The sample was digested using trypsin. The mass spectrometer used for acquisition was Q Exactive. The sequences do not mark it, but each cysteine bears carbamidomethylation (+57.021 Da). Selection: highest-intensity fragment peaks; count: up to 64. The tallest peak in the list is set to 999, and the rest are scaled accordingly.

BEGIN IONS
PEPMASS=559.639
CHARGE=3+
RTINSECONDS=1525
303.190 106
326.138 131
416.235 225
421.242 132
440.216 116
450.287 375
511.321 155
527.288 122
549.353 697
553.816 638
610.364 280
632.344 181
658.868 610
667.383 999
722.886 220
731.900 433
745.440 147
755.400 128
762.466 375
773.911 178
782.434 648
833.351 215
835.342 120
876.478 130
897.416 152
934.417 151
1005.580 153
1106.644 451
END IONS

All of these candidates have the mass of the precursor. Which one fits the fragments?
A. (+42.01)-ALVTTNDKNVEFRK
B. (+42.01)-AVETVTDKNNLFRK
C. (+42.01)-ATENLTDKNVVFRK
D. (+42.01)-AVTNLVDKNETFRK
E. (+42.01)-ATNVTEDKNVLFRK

Option C, (+42.01)-ATENLTDKNVVFRK. Matched ions (b and y): 2 for A, 2 for B, 10 for C, 3 for D and 3 for E.

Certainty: 99%
Identified fragments:
* 667.38 = y11^2
* 549.35 = y4
* 782.43 = y13^2
* 553.82 = y9^2
* 658.87 = y11-17^2
* 1106.64 = y9
* 731.90 = y12^2
* 762.47 = y6
* 450.29 = y3
* 610.36 = y10^2
* 722.89 = y12-18^2
* 773.91 = y13-17^2
* 1005.58 = y8
* 897.42 = b8-18
* 745.44 = y6-17
* 326.14 = b3-18